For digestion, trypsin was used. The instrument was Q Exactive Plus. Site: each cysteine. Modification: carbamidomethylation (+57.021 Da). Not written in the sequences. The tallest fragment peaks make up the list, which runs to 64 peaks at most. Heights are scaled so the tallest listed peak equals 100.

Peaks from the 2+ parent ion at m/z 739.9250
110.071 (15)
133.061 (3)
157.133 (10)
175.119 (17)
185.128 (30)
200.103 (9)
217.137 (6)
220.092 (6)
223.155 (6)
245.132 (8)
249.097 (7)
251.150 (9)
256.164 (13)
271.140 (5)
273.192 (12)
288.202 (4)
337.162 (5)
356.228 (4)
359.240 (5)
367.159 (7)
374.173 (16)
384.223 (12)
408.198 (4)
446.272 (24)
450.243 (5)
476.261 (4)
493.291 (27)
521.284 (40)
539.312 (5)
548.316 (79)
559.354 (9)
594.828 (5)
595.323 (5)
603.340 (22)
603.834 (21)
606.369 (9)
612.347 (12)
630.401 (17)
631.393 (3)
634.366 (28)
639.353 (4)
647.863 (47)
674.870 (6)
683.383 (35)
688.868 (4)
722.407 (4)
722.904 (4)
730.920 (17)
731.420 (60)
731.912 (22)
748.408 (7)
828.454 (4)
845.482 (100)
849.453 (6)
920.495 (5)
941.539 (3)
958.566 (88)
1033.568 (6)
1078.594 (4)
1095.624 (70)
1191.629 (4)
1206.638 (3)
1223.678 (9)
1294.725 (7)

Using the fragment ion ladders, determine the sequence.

Taking the precursor at m/z 739.9250 with its charge of 2+, we get a neutral mass of 1477.835 Da.

y series, C-terminal residue first, counted from water plus a proton (19.018):
y1 175.119: +156.101 = R
y2 288.202: +113.083 = L/I
y3 359.240: +71.038 = A
y4 446.272: +87.032 = S
y5 559.354: +113.082 = L/I
y(n) 845.482: +286.128 = unidentified residues
y(n) 958.566: +113.084 = L/I
y(n) 1095.624: +137.058 = H
y(n) 1223.678: +128.054 = Q
y(n) 1294.725: +71.047 = A
The whole peptide (MH+) lies 184.12 above the last y ion, matching maybe A + L/I; order not shown

b ions read from the N-terminal end; the starting point is a proton (1.007):
b2 185.128: +184.121 = maybe A + L/I; order not shown
b3 256.164: +71.036 = A
b4 384.223: +128.059 = Q
b5 521.284: +137.061 = H
b6 634.366: +113.082 = L/I
b7 748.408: +114.042 = N
b8 849.453: +101.045 = T
b9 920.495: +71.042 = A
b10 1033.568: +113.073 = L/I

Reading, N- to C-terminus: <184.121>AQHLNTALSALR (unresolved stretches are given as masses). Leu and Ile weigh the same, so both are written L.

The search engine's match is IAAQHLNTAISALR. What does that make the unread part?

IA weighs 184.121, for the gap of 184.121.
Peptide mass: 1477.837 Da (calculated).

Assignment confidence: confident, 99%
Interpreted peaks:
y1 +R 175.119
y2 +L 288.202
y3 +A 359.240
y4 +S 446.272
y5 +I 559.354
y8 +NTA 845.482
y9 +L 958.566
y10 +H 1095.624
y10++ 548.316
y11 +Q 1223.678
y11++ 612.347
y12 +A 1294.725
y12++ 647.863
y13++ +A 683.383
b2 +IA 185.128
b3 +A 256.164
b4 +Q 384.223
b5 +H 521.284
b6 +L 634.366
b7 +N 748.408
b8 +T 849.453
b9 +A 920.495
b10 +I 1033.568
y8-NH3 828.454
y9-NH3 941.539
y10-NH3 1078.594
y10-H2O++ 539.312
y11-H2O++ 603.340
y11-NH3++ 603.834
y12-NH3++ 639.353
y13-NH3++ 674.870
a2 157.133
a4 356.228
a5 493.291
a6 606.369
parent-H2O++ 730.920
int AQ 200.103
int HL-CO 223.155
int HL 251.150
int AAQ 271.140
int AQH 337.162
int AAQH 408.198
int AQHL 450.243
immonium H 110.071